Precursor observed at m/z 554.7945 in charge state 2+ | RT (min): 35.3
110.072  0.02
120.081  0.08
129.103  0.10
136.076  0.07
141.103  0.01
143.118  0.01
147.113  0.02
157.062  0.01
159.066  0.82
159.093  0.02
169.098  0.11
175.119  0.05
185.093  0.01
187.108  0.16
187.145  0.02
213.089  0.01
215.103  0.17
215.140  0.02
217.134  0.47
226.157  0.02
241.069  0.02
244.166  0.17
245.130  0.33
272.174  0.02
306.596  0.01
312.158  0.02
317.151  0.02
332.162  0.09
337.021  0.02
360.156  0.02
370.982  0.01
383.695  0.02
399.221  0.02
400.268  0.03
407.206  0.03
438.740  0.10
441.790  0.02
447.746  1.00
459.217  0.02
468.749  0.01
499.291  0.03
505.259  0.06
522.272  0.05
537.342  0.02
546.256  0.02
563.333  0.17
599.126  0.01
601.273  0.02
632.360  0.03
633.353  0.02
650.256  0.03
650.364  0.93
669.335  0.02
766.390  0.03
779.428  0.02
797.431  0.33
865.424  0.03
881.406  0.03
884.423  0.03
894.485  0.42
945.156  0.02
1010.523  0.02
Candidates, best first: {"VDPFSYRPK": "firm"}
PTMs: none
Molecular formula: C52H77N13O14
Calculated monoisotopic mass: 1107.5713 Da
Intensity explained: 75%
Cleavages seen: 8 of 8
Measured neutral mass: 1107.574 Da
Residues the ladder does not order: none
Annotation: imm(F) at 120.08; y_1-18 at 129.10; imm(Y) at 136.08; y_1 at 147.11; internal-DP-28 at 185.09; a_2 at 187.11; internal-DP at 213.09; b_2 at 215.10; internal-PF-28 at 217.13; y_2-18 at 226.16; y_2 at 244.17; internal-PF at 245.13; b_3 at 312.16; internal-PFS at 332.16; internal-DPF at 360.16; y_6^2+ at 399.22; y_3 at 400.27; internal-SYR at 407.21; y_7-18^2+ at 438.74; y_7^2+ at 447.75; y_8^2+ at 505.26; b_5 at 546.26; y_4 at 563.33; y_5-18 at 632.36; y_5 at 650.36; y_6-18 at 779.43; y_6 at 797.43; b_7 at 865.42; y_7 at 894.49

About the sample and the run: This sample is of Homo sapiens origin. Fragmented using HCD.